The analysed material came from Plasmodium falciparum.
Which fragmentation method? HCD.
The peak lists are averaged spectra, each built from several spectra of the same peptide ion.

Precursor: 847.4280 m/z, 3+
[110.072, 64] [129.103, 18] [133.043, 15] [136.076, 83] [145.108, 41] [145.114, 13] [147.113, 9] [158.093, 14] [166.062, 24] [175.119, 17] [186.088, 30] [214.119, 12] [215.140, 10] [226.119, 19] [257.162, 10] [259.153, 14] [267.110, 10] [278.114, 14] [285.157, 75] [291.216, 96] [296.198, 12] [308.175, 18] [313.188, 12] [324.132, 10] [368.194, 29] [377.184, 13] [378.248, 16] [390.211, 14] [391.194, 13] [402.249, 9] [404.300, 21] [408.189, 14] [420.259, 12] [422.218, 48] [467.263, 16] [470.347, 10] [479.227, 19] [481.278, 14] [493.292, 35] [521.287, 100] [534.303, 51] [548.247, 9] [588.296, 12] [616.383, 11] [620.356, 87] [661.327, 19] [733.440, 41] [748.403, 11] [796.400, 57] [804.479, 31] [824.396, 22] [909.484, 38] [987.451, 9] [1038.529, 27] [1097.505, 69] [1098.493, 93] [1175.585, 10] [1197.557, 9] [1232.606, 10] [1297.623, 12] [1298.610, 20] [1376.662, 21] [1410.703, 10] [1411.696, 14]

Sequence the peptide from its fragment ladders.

With m/z 847.4280 and charge 3+, the precursor has a neutral mass of 2539.262 Da.

y ions in order from the C-terminus, measured from water plus a proton (19.018):
y1 291.216: +272.198 = K(+144.10)
y2 420.259: +129.043 = E
y3 534.303: +114.044 = N
y5 796.400: +262.097 = possibly D + F, or M + M (order not shown)
y6 909.484: +113.084 = L/I
y7 1038.529: +129.045 = E
y8 1175.585: +137.056 = H
y9 1232.606: +57.021 = G
y11 1376.662: +144.056 = possibly G + S (order not shown)
Interval from the last y ion to the full peptide (MH+): 1163.61 = residues not identified by this step

For the b series, read from the N-terminus and start from a proton (1.007):
b1 308.175: +307.168 = Y with the terminal +144.10
b2 422.218: +114.043 = N
b3 521.287: +99.069 = V
b4 620.356: +99.069 = V
b5 733.440: +113.084 = L/I
b6 804.479: +71.039 = A

b 804.479 plus y 1376.662 differs from the neutral mass plus two protons by 360.14 = residues not identified by this step

From these steps alone: (+144.10)-YNVVLA<360.14><144.056>GHEL<262.097>NEK(+144.10). I and L are not distinguished.

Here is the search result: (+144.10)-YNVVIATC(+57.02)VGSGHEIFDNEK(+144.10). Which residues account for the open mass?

Gap 360.14 -> TC(+57.02)V (360.147)
Gap 144.056 -> GS (144.053)
Gap 262.097 -> FD (262.095)
Total: 2539.262 Da calculated, 2539.262 Da from the precursor.

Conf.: near certain
Marked peaks:
ion	m/z
imm(H)	110.072
imm(C(cam))	133.043
imm(Y)	136.076
whole tag	145.108
int NV	214.119
int HE	267.110
y1	291.216
b1	308.175
int NVV	313.188
int GHE	324.132
y2-H2O	402.249
y2	420.259
b2	422.218
a3	493.292
b3	521.287
y3	534.303
y8^2	588.296
b4	620.356
b5	733.440
y5	796.400
b6	804.479
y6	909.484
y7	1038.529
y8	1175.585
y9	1232.606
y11	1376.662